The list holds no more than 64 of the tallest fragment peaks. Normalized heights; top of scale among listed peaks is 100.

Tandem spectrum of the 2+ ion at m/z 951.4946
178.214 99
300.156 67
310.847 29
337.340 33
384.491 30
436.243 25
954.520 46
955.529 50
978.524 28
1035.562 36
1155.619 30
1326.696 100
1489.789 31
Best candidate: ADIIYPGHGPVIHNAEAK
Reliability: about even
Neutral mass: 1900.975 Da
Interpreted peaks:
| m/z | ion |
|---|---|
| 978.524 | y9 |
| 1035.562 | y10 |
| 1326.696 | y13 |
| 300.156 | b3 |

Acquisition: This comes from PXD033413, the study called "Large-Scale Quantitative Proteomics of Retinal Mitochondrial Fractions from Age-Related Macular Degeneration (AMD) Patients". Material from Homo sapiens was analysed. Sample conditions: material: retinal pigment epithelium, organelle-enriched fraction; clinical group: no AMD (Minnesota Grading System stage 1). Proteolysis: trypsin. The experiment used Orbitrap Fusion Lumos as its mass spectrometer.